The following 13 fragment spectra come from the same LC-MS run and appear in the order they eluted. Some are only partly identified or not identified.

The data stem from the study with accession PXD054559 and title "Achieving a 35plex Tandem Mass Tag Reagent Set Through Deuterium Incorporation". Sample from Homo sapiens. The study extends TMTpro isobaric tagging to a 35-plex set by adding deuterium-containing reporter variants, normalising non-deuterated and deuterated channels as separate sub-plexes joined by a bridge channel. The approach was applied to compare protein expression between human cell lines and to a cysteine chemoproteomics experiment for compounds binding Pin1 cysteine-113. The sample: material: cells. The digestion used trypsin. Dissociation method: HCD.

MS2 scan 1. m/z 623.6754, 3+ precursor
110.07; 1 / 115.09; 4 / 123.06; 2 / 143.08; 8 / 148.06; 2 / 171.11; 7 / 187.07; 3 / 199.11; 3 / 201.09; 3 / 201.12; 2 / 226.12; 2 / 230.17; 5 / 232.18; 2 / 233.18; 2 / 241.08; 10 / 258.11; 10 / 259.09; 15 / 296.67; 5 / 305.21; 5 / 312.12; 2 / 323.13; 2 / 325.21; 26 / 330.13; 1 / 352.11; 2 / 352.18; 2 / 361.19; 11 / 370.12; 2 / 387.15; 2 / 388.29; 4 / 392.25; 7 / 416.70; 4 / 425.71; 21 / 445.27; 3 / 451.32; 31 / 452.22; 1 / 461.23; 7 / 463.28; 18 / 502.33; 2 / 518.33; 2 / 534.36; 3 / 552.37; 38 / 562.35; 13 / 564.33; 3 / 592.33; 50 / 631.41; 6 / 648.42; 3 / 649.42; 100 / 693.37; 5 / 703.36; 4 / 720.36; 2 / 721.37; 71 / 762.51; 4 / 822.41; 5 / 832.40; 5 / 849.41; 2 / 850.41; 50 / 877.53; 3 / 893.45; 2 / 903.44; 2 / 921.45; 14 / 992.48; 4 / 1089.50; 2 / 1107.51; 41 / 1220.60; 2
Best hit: [TMTpro]-SAEEEAADLPTK[TMTpro]
How sure: 0.99
Mass error: +1.0 ppm
Measured neutral mass: 1868.004 Da
Fragment matches: 649.42 (y3), 721.37 (b4), 850.41 (b5), 592.33 (b3), 1107.51 (b8), 552.37 (y2), 451.32 (y1), 325.21 (y3^2), 463.28 (b2), 259.09 (int. EE), 921.45 (b6), 241.08 (int. EE-H2O), 258.11 (int. AAD), 143.08 (int. AA), 392.25 (b1), 171.11 (int. PT-CO), 631.41 (y3-H2O), 305.21 (cleaved tag), 822.41 (a5), 832.40 (b5-H2O), 693.37 (a4), 992.48 (b7), 703.36 (b4-H2O), 115.09 (int. AA-CO), 762.51 (y4), 534.36 (y2-H2O), 877.53 (y5), 199.11 (int. PT), 564.33 (a3), 445.27 (b2-H2O), 187.07 (int. AD), 201.09 (int. AE), 903.44 (b6-H2O), 1220.60 (b9), 1089.50 (b8-H2O), 312.12 (int. AEE-H2O), 893.45 (a6), 387.15 (int. EAAD), 330.13 (int. AEE)

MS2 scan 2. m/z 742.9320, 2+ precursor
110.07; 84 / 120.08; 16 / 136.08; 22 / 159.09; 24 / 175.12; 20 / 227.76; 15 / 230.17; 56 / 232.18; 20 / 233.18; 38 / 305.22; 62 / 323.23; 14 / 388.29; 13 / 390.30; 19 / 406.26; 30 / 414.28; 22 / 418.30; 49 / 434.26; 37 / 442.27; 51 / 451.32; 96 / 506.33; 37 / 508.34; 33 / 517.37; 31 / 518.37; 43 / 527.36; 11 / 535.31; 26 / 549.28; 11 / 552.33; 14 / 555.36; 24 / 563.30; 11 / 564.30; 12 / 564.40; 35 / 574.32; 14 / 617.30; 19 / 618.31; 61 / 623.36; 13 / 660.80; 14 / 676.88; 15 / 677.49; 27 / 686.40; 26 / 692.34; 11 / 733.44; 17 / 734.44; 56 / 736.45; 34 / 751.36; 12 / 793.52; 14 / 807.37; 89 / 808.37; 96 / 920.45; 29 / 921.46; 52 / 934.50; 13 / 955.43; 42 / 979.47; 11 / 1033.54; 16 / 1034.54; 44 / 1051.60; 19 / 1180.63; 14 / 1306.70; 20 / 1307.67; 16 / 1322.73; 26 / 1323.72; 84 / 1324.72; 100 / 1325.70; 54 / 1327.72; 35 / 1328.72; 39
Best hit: [TMTpro]-EEEDILK[TMTpro] isolated at M+1
How sure: 0.99
Measured neutral mass: 1483.849 Da (M+1 peak)
Fragment matches: 808.37 (b4 iso1), 451.32 (y1), 807.37 (b4), 305.22 (cleaved tag), 921.46 (b5 iso1), 434.26 (b1), 564.40 (y2), 406.26 (a1), 920.45 (b5), 677.49 (y3), 535.31 (a2), 1033.54 (b6), 564.30 (b2 iso1), 692.34 (b3), 563.30 (b2)

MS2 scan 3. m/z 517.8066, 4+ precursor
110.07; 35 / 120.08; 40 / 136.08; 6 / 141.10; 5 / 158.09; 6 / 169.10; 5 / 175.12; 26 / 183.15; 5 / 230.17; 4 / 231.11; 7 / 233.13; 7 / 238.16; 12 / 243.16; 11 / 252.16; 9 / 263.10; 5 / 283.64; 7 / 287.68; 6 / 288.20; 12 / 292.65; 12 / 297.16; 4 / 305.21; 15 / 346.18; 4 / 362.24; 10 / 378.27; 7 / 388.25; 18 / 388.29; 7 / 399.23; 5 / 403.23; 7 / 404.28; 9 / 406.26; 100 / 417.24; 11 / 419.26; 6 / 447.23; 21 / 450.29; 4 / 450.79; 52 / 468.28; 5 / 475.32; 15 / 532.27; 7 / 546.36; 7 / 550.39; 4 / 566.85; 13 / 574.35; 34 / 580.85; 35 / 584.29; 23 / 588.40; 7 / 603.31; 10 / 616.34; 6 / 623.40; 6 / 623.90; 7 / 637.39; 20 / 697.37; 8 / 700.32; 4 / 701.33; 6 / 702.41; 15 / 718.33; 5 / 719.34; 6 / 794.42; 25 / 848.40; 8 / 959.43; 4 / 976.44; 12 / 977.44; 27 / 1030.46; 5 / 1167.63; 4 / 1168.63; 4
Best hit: [TMTpro]-YK[TMTpro]PYLPLHTNGR isolated at M+1
How sure: 0.99
Measured neutral mass: 2067.197 Da (M+1 peak)
Fragment matches: 450.79 (b2^2), 110.07 (immonium H), 580.85 (b4^2), 175.12 (y1), 794.42 (y7), 584.29 (y5), 447.23 (y4), 637.39 (b5^2), 305.21 (cleaved tag), 292.65 (y5^2), 697.37 (y6), 233.13 (y6^3), 283.64 (y5-H2O^2), 136.08 (immonium Y), 158.09 (y1-NH3), 468.28 (b1), 346.18 (y3), 1168.63 (y10 iso1), 1167.63 (y10)

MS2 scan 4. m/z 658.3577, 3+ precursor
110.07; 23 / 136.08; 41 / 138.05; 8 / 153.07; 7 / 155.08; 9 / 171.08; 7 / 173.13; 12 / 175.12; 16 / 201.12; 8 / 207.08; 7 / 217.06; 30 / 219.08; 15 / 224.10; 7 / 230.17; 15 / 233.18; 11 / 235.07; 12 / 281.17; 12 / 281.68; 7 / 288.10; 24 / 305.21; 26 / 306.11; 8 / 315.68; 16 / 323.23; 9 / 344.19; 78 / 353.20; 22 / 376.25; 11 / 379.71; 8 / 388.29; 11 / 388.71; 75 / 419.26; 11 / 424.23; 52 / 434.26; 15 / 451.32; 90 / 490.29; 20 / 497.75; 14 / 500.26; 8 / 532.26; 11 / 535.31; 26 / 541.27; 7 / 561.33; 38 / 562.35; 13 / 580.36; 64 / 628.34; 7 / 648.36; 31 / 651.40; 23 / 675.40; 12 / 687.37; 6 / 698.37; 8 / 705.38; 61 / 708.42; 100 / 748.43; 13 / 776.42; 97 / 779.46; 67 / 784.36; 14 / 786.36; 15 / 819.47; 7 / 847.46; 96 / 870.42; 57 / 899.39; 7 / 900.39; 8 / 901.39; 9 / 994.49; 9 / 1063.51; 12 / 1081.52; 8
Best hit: [TMTpro]-NAASGAAM[Oxidation]SLAGAEK[TMTpro]
How sure: 0.99
Mass error: -1.6 ppm
Measured neutral mass: 1972.051 Da
Fragment matches: 708.42 (y4), 776.42 (b6), 847.46 (b7), 451.32 (y1), 779.46 (y5), 580.36 (y2), 705.38 (b5), 561.33 (b3), 648.36 (b4), 217.06 (int. M[Oxidation]S-H2O), 305.21 (cleaved tag), 288.10 (int. AM[Oxidation]S-H2O), 651.40 (y3), 490.29 (b2), 219.08 (int. AM[Oxidation]), 748.43 (a6), 562.35 (y2-H2O), 173.13 (int. SL-CO), 1063.51 (b9-H2O), 235.07 (int. M[Oxidation]S), 419.26 (b1), 994.49 (b8), 201.12 (int. SL), 306.11 (int. AM[Oxidation]S), 1081.52 (b9), 819.47 (a7), 281.68 (y2-H2O^2), 207.08 (int. M[Oxidation]S-CO), 687.37 (b5-H2O)

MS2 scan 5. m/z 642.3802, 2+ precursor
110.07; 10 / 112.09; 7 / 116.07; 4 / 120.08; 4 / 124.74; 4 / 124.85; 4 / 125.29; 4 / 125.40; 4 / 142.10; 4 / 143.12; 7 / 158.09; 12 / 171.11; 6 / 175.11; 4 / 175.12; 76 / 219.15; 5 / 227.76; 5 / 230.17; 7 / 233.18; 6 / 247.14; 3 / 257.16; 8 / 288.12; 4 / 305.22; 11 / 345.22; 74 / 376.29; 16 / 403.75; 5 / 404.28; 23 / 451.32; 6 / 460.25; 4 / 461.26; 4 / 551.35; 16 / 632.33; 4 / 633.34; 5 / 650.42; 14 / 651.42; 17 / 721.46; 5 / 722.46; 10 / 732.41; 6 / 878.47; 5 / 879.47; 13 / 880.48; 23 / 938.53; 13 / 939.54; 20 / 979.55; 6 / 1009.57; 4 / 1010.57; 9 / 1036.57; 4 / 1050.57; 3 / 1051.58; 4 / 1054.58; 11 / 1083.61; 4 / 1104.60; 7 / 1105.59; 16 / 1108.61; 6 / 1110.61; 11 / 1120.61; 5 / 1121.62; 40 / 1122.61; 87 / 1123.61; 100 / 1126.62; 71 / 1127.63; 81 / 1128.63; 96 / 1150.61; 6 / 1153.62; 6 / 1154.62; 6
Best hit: [TMTpro]-VFVATDAVR isolated at M+2
How sure: 0.99
Measured neutral mass: 1282.746 Da (M+2 peak)
Fragment matches: 175.12 (y1), 345.22 (y3), 880.48 (y8 iso2), 404.28 (b1), 651.42 (b3 iso1), 551.35 (b2), 376.29 (a1), 650.42 (b3), 879.47 (y8 iso1), 158.09 (y1-NH3), 305.22 (cleaved tag), 722.46 (b4 iso1), 257.16 (y2-NH3), 112.09 (immonium R-NH3), 633.34 (y6 iso1), 721.46 (b4), 878.47 (y8), 120.08 (immonium F), 288.12 (int. ATD), 632.33 (y6), 460.25 (y4)

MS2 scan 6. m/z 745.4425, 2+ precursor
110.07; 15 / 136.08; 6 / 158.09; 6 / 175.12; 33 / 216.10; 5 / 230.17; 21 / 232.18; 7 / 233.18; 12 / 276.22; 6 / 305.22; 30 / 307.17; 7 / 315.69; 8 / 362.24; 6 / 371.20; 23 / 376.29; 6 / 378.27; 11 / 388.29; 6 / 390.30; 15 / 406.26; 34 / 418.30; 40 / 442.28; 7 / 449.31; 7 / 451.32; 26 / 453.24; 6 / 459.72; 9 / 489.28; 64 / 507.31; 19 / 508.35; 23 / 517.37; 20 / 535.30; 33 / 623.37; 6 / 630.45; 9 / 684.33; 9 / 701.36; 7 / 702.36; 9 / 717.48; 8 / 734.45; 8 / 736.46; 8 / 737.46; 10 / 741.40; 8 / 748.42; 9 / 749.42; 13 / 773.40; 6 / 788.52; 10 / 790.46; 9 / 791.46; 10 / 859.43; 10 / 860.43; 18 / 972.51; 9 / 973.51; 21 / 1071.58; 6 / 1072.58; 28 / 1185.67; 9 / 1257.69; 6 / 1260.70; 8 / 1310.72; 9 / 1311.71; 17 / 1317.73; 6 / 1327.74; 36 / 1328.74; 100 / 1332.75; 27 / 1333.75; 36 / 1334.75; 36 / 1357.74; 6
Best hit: [TMTpro]-LVISAPDSQVR isolated at M+1
How sure: 0.99
Measured neutral mass: 1488.870 Da (M+1 peak)
Fragment matches: 489.28 (y4), 418.30 (b1), 175.12 (y1), 305.22 (cleaved tag), 1072.58 (y10 iso1), 973.51 (y9 iso1), 517.37 (b2), 860.43 (y8 iso1), 390.30 (a1), 788.52 (b5), 859.43 (y8), 684.33 (y6-NH3), 630.45 (b3), 972.51 (y9), 702.36 (y6 iso1), 717.48 (b4), 701.36 (y6), 1071.58 (y10), 158.09 (y1-NH3)

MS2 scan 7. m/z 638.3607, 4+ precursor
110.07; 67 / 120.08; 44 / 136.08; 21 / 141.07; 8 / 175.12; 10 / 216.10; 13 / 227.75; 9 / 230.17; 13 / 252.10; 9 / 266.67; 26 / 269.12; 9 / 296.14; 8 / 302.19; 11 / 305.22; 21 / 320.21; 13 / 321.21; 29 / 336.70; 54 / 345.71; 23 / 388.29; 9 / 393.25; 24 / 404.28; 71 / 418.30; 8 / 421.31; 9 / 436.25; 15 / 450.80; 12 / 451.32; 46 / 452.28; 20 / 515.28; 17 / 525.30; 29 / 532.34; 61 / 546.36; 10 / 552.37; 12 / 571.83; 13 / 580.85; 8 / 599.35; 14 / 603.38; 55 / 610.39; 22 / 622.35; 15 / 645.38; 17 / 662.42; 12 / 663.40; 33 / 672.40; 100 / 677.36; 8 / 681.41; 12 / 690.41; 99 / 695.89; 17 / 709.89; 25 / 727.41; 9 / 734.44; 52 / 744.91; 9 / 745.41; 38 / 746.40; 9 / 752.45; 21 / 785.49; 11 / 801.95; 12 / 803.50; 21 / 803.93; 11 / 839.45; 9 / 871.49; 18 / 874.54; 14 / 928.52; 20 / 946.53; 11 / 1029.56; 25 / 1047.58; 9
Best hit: not identified
Measured neutral mass: 2549.414 Da

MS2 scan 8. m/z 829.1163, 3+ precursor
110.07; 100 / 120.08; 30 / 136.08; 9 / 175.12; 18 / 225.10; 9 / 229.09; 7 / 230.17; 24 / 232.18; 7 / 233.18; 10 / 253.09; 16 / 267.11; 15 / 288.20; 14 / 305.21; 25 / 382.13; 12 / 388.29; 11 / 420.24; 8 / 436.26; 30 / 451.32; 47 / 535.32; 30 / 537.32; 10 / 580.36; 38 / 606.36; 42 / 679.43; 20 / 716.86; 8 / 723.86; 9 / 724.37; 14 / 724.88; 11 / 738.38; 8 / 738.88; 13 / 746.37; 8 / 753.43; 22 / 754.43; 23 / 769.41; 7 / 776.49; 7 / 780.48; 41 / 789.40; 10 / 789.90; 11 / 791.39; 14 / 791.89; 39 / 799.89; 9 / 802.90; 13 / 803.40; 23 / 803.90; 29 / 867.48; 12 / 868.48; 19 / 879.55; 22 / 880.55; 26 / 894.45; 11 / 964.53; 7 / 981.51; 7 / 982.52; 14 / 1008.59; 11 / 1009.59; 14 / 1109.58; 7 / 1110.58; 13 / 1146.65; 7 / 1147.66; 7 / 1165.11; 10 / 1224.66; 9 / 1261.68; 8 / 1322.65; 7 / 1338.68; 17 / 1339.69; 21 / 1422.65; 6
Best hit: [TMTpro]-MVAFNNQIDHEVTVEK[TMTpro] isolated at M+3
How sure: 0.80
Other possibilities: [TMTpro]-MVAFNNQ[Deamidated]IDHEVTVEK[TMTpro] isolated at M+2, 0.10; [TMTpro]-MVAFNN[Deamidated]QIDHEVTVEK[TMTpro] isolated at M+2, 0.10
Measured neutral mass: 2484.327 Da (M+3 peak)
Fragment matches (first sequence): 110.07 (immonium H), 451.32 (y1), 606.36 (b3), 780.48 (y4), 580.36 (y2), 535.32 (b2), 120.08 (immonium F), 436.26 (b1), 880.55 (y5 iso1), 305.21 (cleaved tag), 754.43 (b4 iso1), 879.55 (y5), 753.43 (b4), 679.43 (y3), 868.48 (b5 iso1), 253.09 (int. DH), 267.11 (int. HE), 1009.59 (y6 iso1), 982.52 (b6 iso1), 1110.58 (b7 iso1), 867.48 (b5), 382.13 (int. DHE), 1008.59 (y6), 225.10 (int. DH-CO), 1109.58 (b7), 229.09 (int. NN), 981.51 (b6)

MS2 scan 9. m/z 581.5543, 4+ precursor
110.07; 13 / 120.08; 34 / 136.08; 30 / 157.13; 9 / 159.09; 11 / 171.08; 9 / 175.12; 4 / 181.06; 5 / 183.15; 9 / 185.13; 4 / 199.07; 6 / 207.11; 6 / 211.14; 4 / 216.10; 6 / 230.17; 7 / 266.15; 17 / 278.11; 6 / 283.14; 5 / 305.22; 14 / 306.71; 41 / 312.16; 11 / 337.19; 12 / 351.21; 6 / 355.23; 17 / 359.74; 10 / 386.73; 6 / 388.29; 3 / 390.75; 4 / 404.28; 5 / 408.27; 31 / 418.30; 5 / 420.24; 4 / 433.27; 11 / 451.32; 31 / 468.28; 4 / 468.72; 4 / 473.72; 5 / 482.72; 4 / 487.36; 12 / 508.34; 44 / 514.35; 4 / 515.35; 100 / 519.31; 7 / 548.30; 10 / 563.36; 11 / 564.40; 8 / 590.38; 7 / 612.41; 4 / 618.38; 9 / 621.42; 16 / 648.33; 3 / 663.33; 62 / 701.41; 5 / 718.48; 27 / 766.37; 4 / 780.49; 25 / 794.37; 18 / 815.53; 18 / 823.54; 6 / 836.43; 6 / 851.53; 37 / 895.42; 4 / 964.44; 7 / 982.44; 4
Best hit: [TMTpro]-QDDMTSFYNTPPLGK[TMTpro] isolated at M+1
How sure: 0.98
Measured neutral mass: 2322.188 Da (M+1 peak)
Fragment matches: 663.33 (b3), 508.34 (y2), 120.08 (immonium F), 408.27 (y5^2), 451.32 (y1), 136.08 (immonium Y), 718.48 (y4), 815.53 (y5), 794.37 (b4), 621.42 (y3), 305.22 (cleaved tag), 433.27 (b1), 548.30 (b2), 359.74 (y4^2), 183.15 (int. PL-CO), 964.44 (b6-H2O), 216.10 (int. NT), 278.11 (int. YN), 982.44 (b6), 895.42 (b5), 211.14 (int. PL), 766.37 (a4)

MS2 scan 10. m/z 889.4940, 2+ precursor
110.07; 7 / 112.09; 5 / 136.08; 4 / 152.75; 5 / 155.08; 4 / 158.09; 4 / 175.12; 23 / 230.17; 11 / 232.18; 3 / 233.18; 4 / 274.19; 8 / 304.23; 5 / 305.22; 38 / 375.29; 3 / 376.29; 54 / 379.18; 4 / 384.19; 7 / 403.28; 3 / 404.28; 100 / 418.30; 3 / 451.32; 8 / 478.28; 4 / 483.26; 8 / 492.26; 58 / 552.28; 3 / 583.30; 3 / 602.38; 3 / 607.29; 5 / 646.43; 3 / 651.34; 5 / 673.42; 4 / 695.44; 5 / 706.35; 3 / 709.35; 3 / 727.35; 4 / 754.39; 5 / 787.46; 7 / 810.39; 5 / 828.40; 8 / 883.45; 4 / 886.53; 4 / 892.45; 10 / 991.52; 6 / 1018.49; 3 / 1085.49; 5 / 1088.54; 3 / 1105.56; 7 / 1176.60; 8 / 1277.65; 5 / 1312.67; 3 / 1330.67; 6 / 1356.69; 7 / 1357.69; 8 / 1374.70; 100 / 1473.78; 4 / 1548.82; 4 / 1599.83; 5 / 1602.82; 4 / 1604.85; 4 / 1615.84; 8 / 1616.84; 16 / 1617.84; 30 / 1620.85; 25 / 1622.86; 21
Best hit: [TMTpro]-VPTANVSVVDLTCR
How sure: 0.99
Mass error: +0.3 ppm
Measured neutral mass: 1776.973 Da
Fragment matches: 1374.70 (y13), 404.28 (b1), 492.26 (y4), 376.29 (a1), 305.22 (cleaved tag), 175.12 (y1), 892.45 (y8), 483.26 (int. PTANV), 1176.60 (y11), 1357.69 (y13-NH3), 384.19 (int. PTAN), 1356.69 (y13-H2O), 787.46 (b5), 1105.56 (y10), 991.52 (y9), 607.29 (y5), 1277.65 (y12), 112.09 (immonium R-NH3), 673.42 (b4), 379.18 (y3), 158.09 (y1-NH3), 886.53 (b6), 706.35 (y6), 1088.54 (y10-NH3), 602.38 (b3)

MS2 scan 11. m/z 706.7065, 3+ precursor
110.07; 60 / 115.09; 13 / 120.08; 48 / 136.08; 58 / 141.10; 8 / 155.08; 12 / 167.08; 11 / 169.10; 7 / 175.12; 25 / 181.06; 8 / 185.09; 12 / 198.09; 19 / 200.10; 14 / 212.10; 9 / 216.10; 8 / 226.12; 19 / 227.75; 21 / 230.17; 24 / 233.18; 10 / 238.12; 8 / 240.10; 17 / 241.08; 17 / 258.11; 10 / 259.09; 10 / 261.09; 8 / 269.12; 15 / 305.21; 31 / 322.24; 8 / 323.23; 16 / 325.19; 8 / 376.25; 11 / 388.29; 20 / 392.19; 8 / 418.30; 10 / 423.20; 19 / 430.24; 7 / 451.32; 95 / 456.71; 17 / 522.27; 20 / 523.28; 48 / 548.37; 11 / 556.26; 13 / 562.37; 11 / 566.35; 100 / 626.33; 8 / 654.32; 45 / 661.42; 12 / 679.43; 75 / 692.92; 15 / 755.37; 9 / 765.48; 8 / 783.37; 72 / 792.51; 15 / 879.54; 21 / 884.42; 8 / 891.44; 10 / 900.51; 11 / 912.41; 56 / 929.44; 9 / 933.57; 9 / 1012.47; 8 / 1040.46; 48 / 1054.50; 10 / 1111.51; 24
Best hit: [TMTpro]-W[Dioxidation]MEEQAQSLIDK[TMTpro]
How sure: 0.90
Mass error: +0.8 ppm
Measured neutral mass: 2117.098 Da
Fragment matches: 566.35 (y2), 451.32 (y1), 679.43 (y3), 783.37 (b3), 912.41 (b4), 1040.46 (b5), 523.28 (b1), 654.32 (b2), 305.21 (cleaved tag), 1111.51 (b6), 879.54 (y5), 198.09 (int. QS-H2O), 241.08 (int. EE-H2O), 240.10 (int. EQ-H2O), 792.51 (y4), 200.10 (int. QA), 661.42 (y3-H2O), 259.09 (int. EE), 258.11 (int. EQ), 755.37 (a3), 884.42 (a4), 216.10 (int. QS), 626.33 (a2), 1012.47 (a5), 261.09 (int. ME)

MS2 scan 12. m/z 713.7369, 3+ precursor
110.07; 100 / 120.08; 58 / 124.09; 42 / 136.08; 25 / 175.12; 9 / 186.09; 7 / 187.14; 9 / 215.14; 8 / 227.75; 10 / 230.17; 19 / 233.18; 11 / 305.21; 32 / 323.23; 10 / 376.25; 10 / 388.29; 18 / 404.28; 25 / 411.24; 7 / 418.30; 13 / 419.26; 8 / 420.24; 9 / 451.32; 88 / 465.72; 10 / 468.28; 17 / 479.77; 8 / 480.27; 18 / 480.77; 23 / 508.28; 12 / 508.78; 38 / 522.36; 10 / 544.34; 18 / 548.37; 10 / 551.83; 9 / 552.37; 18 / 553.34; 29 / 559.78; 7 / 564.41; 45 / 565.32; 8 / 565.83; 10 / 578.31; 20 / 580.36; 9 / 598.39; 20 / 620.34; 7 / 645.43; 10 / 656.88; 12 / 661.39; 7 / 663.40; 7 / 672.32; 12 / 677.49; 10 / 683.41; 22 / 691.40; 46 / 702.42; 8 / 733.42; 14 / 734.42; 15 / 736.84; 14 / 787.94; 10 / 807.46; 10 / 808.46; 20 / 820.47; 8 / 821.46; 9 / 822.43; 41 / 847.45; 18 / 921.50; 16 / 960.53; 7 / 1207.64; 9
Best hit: [TMTpro]-NIEGELSSAIHMTK[TMTpro] isolated at M+1
How sure: 0.90
Measured neutral mass: 2138.189 Da (M+1 peak)
Fragment matches: 110.07 (immonium H), 451.32 (y1), 305.21 (cleaved tag), 683.41 (y3), 847.45 (b5), 552.37 (y2), 821.46 (y4 iso1), 419.26 (b1), 820.47 (y4), 661.39 (b3), 960.53 (b6)

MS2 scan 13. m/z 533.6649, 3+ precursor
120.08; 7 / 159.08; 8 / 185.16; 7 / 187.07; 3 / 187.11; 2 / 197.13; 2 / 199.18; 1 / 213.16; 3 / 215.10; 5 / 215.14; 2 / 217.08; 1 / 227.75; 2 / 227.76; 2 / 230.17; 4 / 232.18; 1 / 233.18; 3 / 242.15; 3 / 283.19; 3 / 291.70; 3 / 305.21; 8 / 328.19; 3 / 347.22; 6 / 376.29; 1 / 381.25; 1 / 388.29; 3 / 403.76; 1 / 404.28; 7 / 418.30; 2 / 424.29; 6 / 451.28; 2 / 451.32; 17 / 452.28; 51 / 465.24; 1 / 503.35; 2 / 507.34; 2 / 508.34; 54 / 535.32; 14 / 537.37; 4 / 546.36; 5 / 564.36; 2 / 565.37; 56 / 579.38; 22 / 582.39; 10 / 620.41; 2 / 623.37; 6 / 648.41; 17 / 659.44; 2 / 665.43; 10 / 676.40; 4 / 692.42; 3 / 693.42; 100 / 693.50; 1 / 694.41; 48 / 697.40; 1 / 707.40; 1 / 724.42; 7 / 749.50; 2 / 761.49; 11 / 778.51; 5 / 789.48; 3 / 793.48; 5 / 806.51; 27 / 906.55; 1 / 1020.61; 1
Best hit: [TMTpro]-FLQLVDAGK[TMTpro]
How sure: 0.99
Mass error: +2.5 ppm
Measured neutral mass: 1597.973 Da
Fragment matches: 693.42 (b3), 565.37 (b2), 508.34 (y2), 452.28 (b1), 694.41 (y4), 806.51 (b4), 579.38 (y3), 451.32 (y1), 665.43 (a3), 159.08 (int. DA-CO), 305.21 (cleaved tag), 120.08 (immonium F), 185.16 (int. LV-CO), 424.29 (a1), 215.10 (int. VD), 778.51 (a4), 793.48 (y5), 537.37 (a2), 676.40 (b3-NH3), 213.16 (int. LV), 328.19 (int. LVD), 789.48 (b4-NH3), 242.15 (int. LQ), 187.07 (int. DA), 187.11 (int. VD-CO), 906.55 (y6), 1020.61 (b6)